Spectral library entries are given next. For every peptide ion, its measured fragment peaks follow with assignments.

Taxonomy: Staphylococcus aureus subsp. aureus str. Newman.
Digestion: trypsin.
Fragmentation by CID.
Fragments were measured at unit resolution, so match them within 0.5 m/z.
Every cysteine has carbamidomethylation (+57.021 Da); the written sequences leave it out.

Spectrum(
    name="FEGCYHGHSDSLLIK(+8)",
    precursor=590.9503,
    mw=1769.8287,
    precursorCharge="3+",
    peaks=[(186.1, 21), (249.1, 58, "a2"), (277.0, 50, "b2"), (480.6, 11), (489.2, 17), (490.0, 12), (494.7, 21, "b8^2"), (499.1, 36, "y13^3"), (536.1, 17), (556.2, 13), (557.7, 16), (558.6, 10), (564.8, 47), (572.5, 25), (573.4, 36), (574.5, 10), (579.1, 99), (581.6, 31, "y5"), (582.3, 20), (614.5, 15), (639.5, 33), (670.8, 12), (696.1, 25, "b12^2"), (719.3, 25, "y12^2"), (720.0, 10), (738.9, 48, "y13-H2O^2"), (739.6, 14), (748.0, 1000, "y13^2"), (748.8, 23), (752.4, 20, "b13^2"), (753.0, 25), (783.5, 21, "y7"), (793.7, 11), (803.4, 28, "y14-H2O^2"), (804.1, 21), (808.9, 15), (809.7, 10), (812.5, 120, "y14^2"), (977.7, 11)]
)
Conf.: 99%